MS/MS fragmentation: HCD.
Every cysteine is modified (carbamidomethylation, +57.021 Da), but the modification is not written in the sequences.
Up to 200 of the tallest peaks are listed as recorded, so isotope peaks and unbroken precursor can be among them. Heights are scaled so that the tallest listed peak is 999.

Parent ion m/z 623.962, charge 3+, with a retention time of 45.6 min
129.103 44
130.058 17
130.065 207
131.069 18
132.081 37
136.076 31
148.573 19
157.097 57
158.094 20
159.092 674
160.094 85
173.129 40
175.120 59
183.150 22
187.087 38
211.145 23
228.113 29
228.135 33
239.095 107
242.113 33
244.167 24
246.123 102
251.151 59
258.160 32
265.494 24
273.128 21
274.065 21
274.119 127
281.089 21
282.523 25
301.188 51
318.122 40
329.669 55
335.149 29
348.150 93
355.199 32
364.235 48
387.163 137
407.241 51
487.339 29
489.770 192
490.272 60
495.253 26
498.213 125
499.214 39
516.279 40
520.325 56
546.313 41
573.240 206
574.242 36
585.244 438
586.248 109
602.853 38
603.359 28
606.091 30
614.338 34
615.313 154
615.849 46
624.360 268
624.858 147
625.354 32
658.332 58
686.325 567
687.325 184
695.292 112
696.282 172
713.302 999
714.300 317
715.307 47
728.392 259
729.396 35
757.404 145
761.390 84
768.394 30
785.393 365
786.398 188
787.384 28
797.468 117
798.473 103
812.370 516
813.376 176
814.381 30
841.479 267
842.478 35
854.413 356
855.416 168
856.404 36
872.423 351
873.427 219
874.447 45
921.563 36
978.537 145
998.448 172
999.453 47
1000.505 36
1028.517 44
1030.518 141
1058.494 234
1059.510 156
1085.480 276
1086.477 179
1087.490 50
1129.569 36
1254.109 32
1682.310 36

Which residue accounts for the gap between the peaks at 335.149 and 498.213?
With a residue mass of 163.063, tyrosine (Y) matches the gap of 163.064.

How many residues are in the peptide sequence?
Length: 14 residues.

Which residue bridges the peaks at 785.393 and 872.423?
It works out to 87.030, which fits serine (S) (residue mass 87.032).

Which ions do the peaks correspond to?
175.120 is y1 +R, 335.149 is y2 +C, 498.213 is y3 +Y, 585.244 is y4 +S, 713.302 is y5 +Q, 812.370 is y6 +V, 998.448 is y7 +W, 1085.480 is y8 +S, 387.163 is b3 +RDD, 573.240 is b4 +W, 686.325 is b5 +L, 785.393 is b6 +V, 872.423 is b7 +S, 1058.494 is b8 +W, 158.094 is y1-17, 318.122 is y2-17, 695.292 is y5-18, 696.282 is y5-17, 348.150 is y5-18^2, 854.413 is b7-18, 658.332 is a5, 228.135 is int(VQ), 246.123 is int(SW-28), 274.119 is int(SW), 136.076 is imm. Y, 159.092 is imm. W, 160.094 is imm. W+i, 499.214 is y3+i, 574.242 is b4+i, 586.248 is y4+i, 687.325 is b5+i, 714.300 is y5+i, 715.307 is y5+2i, 786.398 is b6+i, 813.376 is y6+i, 814.381 is y6+2i, 855.416 is b7-18+i, 873.427 is b7+i, 999.453 is y7+i, 1086.477 is y8+i, 1087.490 is y8+2i

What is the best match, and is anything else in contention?
RDDWLVSWVQSYCR - 0.99

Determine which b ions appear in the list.
b3, b4, b5, b6, b7 and b8.

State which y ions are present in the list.
y1, y2, y3, y4, y5, y6, y7 and y8.